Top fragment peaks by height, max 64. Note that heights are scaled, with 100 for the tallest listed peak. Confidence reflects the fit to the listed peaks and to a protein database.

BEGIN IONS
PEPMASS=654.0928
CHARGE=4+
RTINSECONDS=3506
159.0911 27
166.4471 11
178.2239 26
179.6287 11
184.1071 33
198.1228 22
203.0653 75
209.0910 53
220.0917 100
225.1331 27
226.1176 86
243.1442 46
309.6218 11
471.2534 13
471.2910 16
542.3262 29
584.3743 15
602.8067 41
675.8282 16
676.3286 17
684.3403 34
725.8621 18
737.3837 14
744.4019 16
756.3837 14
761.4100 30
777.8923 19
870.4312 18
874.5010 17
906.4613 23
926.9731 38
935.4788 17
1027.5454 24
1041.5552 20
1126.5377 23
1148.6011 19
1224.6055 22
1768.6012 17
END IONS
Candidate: NKPGVYTKVCNYVSWIKQTIASN
Chance of being right: 90%
Also possible: nothing close
Formula: C118H185N31O34S
Calculated mass: 2612.3421 Da
Explained intensity: 57%
Species: Bos taurus
Order not shown by the fragments: N1-K2, P3-N11, V13-W15, K17-T19, I20-A21, S22-N23
Matched peaks: imm W at 159.0911; y2-17 at 203.0653; y2 at 220.0917; b2-18 at 225.1331; b2-17 at 226.1176; b2 at 243.1442; int IKQT at 471.2910; b11^2 at 602.8067; b12-17^2 at 675.8282; b12-17^2 13C at 676.3286; b12^2 at 684.3403; b19^3 at 737.3837; y7 at 761.4100; b15^2 at 870.4312; y8 at 874.5010; b16^2 at 926.9731

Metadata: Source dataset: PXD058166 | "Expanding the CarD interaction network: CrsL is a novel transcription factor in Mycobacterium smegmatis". Organism(s): Mycolicibacterium smegmatis. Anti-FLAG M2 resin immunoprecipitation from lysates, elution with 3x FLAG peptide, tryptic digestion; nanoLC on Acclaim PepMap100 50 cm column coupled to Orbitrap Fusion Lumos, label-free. The proteins underwent trypsin digestion. Run on Orbitrap Fusion Lumos, fragmented with HCD.